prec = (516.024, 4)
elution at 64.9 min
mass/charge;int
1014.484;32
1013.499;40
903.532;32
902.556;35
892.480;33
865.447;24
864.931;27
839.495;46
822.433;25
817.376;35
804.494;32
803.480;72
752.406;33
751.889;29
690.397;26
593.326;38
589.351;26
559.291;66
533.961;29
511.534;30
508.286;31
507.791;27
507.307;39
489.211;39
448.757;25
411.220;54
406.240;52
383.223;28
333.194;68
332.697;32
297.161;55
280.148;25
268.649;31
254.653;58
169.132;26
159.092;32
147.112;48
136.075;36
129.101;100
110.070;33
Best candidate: LREHGVEVKPVEEPEWK [99%]
PTMs: none
Theoretical neutral mass: 2060.0691 Da
Backbone bonds with an ion: 9 of 16
Stretches of unproven order: L1-H4, V6-E7, V8-K9, P10-V11
Assigned peaks:
imm H: 110.070
y1-H2O: 129.101
y1: 147.112
imm W: 159.092
b4 2+: 268.649
y4 2+: 280.148
b5 2+: 297.161
y2: 333.194
b7 2+: 411.220
b14 3+: 533.961
y4: 559.291
b5: 593.326
b13 2+: 751.889
y6: 817.376
y8: 1013.499

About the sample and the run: Conditions of this sample: organism: Saccharomyces cerevisiae. The digest was prepared with trypsin. The data were collected using HCD fragmentation.